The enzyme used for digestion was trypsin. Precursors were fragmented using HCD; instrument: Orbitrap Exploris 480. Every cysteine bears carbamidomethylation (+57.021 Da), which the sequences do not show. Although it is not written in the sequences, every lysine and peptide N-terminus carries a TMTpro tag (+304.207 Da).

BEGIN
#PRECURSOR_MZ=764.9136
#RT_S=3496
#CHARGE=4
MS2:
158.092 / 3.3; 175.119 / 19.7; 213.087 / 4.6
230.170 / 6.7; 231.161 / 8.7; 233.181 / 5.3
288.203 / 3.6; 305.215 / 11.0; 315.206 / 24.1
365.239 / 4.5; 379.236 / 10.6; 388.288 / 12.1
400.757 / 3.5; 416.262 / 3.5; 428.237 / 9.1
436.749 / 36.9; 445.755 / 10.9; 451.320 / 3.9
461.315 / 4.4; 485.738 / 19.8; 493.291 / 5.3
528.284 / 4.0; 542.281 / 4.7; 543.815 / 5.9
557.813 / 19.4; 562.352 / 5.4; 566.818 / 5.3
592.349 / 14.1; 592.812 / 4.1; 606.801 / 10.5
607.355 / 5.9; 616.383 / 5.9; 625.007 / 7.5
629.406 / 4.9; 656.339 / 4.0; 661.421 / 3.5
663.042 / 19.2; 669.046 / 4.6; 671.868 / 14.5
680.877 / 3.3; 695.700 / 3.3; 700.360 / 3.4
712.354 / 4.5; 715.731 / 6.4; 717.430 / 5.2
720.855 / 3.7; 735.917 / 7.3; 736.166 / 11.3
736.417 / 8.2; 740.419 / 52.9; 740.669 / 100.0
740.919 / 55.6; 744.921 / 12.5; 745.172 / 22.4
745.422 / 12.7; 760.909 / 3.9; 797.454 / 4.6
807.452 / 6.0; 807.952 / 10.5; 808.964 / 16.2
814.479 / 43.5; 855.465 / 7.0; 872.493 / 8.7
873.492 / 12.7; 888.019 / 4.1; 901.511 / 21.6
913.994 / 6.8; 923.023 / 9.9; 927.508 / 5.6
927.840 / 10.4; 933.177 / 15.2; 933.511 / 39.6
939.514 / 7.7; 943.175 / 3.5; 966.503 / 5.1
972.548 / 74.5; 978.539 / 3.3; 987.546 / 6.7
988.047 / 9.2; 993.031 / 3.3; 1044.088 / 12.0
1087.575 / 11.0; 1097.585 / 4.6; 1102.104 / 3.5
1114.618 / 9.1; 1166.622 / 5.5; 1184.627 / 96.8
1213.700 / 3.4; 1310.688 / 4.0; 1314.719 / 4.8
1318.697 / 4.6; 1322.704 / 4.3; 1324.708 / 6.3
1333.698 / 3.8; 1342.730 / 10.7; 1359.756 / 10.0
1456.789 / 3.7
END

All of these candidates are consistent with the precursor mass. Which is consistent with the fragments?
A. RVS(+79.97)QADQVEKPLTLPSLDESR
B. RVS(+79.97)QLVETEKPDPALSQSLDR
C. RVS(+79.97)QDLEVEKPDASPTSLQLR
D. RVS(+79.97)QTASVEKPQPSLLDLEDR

Answer: C

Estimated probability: 0.99
Identified fragments: 740.67 precursor-98^4+i; 1184.63 y11; 972.55 y9; 740.92 precursor-98^4+2i; 740.42 precursor-98^4; 814.48 y7; 436.75 b5-98^2; 315.21 b3-98^2; 901.51 y8; 485.74 b5^2; 175.12 y1; 557.81 b7-98^2; 808.96 y12^2; 671.87 b9-98^2; 873.49 y13^2; 1044.09 y16^2; 1087.58 y10; 305.22 cleaved tag; 1342.73 b9-98; 379.24 b4-98^2; 606.80 b7^2; 923.02 y14^2; 988.05 y15^2+i; 1114.62 b7-98; 872.49 b5-98; 231.16 b1^2; 625.01 b10^3; 987.55 y15^2; 616.38 y5; 1166.62 y11-18; 562.35 internal-EK; 493.29 b6-98^2; 717.43 y6; 629.41 b3-98; 542.28 b6^2; 213.09 internal-PD; 797.45 y7-17; 461.32 b1; 592.81 y11^2; 888.02 b10-98^2; 656.34 b8^2; 720.86 b9^2; 288.20 y2; 416.26 y3; 661.42 internal-VEK; 158.09 y1-17; 695.70 b12^3; 978.54 y15-18^2